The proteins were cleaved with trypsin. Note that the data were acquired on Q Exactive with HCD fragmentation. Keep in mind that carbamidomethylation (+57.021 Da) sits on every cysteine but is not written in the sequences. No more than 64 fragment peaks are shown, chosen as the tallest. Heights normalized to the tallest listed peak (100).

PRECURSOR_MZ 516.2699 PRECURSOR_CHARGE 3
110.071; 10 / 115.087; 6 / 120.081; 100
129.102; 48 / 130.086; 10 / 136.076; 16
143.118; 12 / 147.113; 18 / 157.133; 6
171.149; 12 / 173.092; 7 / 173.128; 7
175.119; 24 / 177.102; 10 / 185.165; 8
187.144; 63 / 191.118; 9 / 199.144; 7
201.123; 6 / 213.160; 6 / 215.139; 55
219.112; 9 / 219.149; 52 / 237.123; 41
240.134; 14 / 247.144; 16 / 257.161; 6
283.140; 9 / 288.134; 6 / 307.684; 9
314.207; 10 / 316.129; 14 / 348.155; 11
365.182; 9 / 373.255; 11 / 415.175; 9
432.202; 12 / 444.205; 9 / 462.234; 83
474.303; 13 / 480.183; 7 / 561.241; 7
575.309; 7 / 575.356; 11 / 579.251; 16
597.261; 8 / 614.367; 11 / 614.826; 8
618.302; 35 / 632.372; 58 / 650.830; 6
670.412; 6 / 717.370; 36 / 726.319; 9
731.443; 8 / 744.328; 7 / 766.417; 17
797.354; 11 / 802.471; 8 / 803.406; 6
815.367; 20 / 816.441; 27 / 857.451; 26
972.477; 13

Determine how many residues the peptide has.
Its length is 13 residues.

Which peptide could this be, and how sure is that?
VFAEKDPANIPW(+31.99)K (very likely)

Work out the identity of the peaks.
120.081 -> imm F | 129.102 -> y1-H2O | 130.086 -> y1-NH3 | 147.113 -> y1 | 219.149 -> a2 | 247.144 -> b2 | 283.140 -> internal PAN | 348.155 -> y2-NH3 | 365.182 -> y2 | 444.205 -> internal AEKD | 462.234 -> y3 | 650.830 -> y11^2 | 857.451 -> y7 | 972.477 -> b9
Another precursor seems to contribute: ESGHSVFAVGTTVVR (3+), giving 175.119 -> y1 | 373.255 -> y3 | 474.303 -> y4 | 597.261 -> b6 | 632.372 -> y6 | 731.443 -> y7 | 744.328 -> b7 | 802.471 -> y8 | 815.367 -> b8